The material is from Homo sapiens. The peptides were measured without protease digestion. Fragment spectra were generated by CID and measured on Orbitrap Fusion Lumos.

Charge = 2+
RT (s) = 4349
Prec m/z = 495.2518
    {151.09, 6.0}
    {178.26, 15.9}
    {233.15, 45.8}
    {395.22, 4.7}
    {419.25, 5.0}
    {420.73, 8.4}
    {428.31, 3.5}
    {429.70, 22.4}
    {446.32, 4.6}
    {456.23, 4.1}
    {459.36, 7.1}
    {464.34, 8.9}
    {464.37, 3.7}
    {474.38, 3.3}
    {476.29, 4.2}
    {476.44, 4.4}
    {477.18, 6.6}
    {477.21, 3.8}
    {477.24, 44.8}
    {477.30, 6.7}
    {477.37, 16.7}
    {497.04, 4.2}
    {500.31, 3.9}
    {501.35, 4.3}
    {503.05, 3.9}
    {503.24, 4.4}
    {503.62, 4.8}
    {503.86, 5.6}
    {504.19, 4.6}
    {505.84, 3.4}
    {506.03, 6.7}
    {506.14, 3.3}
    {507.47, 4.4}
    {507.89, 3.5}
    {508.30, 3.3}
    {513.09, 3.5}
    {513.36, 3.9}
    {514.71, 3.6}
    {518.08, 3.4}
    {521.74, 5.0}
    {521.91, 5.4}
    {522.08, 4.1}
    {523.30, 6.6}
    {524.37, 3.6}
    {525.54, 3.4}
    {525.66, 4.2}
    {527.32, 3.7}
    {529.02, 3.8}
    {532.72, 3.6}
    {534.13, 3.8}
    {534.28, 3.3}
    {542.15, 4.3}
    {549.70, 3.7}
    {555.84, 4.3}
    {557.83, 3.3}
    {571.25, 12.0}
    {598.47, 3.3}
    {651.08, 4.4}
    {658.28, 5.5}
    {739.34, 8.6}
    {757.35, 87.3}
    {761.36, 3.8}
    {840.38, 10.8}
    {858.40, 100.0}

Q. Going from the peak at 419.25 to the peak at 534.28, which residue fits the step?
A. The gap equals 115.03 and corresponds to aspartate (D), which has a residue mass of 115.03.

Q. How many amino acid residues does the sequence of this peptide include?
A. It contains 9 residues.

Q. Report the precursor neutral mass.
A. A neutral mass of 988.489 Da follows from (m/z − 1.00728) × 2.

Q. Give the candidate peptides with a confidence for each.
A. MPNLDSVTL
Chance of being right: 98%

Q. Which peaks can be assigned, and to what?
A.
m/z 858.40: b8
m/z 757.35: b7
m/z 233.15: y2
m/z 571.25: b5
m/z 739.34: b7-18
m/z 658.28: b6
m/z 419.25: y4
m/z 456.23: b4
m/z 534.28: y5

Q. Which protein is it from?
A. Conserved oligomeric Golgi complex subunit 6 (COG6, Q9Y2V7), residues 570 to 578.

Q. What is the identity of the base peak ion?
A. That's b8 at m/z 858.40, in other words the first 8 residues (MPNLDSVT), charge 1+.

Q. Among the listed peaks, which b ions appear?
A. b4, b5, b6, b7 and b8.